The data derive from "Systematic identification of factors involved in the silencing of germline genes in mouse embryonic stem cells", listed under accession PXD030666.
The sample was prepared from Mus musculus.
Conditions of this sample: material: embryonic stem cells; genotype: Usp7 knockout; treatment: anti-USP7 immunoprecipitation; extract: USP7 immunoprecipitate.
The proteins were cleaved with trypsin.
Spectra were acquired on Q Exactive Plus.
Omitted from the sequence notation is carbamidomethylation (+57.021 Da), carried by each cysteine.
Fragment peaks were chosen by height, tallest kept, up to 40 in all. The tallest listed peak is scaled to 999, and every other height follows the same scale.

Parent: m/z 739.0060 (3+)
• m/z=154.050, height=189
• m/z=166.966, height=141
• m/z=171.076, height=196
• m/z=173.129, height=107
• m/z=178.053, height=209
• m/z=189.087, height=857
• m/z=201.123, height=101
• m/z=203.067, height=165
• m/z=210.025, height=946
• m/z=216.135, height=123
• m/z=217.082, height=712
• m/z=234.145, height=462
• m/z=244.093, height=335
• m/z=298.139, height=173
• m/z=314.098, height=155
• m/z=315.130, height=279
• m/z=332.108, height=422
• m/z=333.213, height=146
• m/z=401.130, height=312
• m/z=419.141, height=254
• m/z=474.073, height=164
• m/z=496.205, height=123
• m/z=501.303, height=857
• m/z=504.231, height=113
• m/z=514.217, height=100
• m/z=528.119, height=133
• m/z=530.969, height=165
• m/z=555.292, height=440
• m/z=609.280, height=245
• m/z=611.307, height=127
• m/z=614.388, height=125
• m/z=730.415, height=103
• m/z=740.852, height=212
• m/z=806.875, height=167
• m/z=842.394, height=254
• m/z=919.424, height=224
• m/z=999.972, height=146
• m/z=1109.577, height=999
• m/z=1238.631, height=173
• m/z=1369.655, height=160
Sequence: SEDSLADQMEPTCHLPAVSK
Estimated confidence: 99%
Modified residues: only the fixed ones
Elemental formula: C91H147N25O35S2
Precursor error: +1.3 ppm
Backbone bonds with an ion: 11 of 19
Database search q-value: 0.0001
Organism: Mus musculus
Identified fragments:
• m/z=154.050, height=189, annotation=unknown
• m/z=166.966, height=141, annotation=unknown
• m/z=171.076, height=196, annotation=unknown
• m/z=173.129, height=107, annotation=internal SL-CO
• m/z=178.053, height=209, annotation=unknown
• m/z=189.087, height=857, annotation=a2
• m/z=201.123, height=101, annotation=internal SL
• m/z=203.067, height=165, annotation=internal DS
• m/z=210.025, height=946, annotation=unknown
• m/z=216.135, height=123, annotation=y2-H2O
• m/z=217.082, height=712, annotation=b2
• m/z=234.145, height=462, annotation=y2
• m/z=244.093, height=335, annotation=internal DQ
• m/z=298.139, height=173, annotation=unknown
• m/z=314.098, height=155, annotation=b3-H2O
• m/z=315.130, height=279, annotation=internal ADQ
• m/z=332.108, height=422, annotation=b3
• m/z=333.213, height=146, annotation=y3
• m/z=401.130, height=312, annotation=b4-H2O
• m/z=419.141, height=254, annotation=b4
• m/z=474.073, height=164, annotation=unknown
• m/z=496.205, height=123, annotation=unknown
• m/z=501.303, height=857, annotation=y5
• m/z=504.231, height=113, annotation=unknown
• m/z=514.217, height=100, annotation=b5-H2O
• m/z=528.119, height=133, annotation=unknown
• m/z=530.969, height=165, annotation=unknown
• m/z=555.292, height=440, annotation=y10^2
• m/z=609.280, height=245, annotation=internal PTCHL
• m/z=611.307, height=127, annotation=unknown
• m/z=614.388, height=125, annotation=y6
• m/z=730.415, height=103, annotation=unknown
• m/z=740.852, height=212, annotation=y13-NH3^2
• m/z=806.875, height=167, annotation=y14^2
• m/z=842.394, height=254, annotation=y15^2
• m/z=919.424, height=224, annotation=unknown
• m/z=999.972, height=146, annotation=y18^2
• m/z=1109.577, height=999, annotation=y10
• m/z=1238.631, height=173, annotation=unknown
• m/z=1369.655, height=160, annotation=y12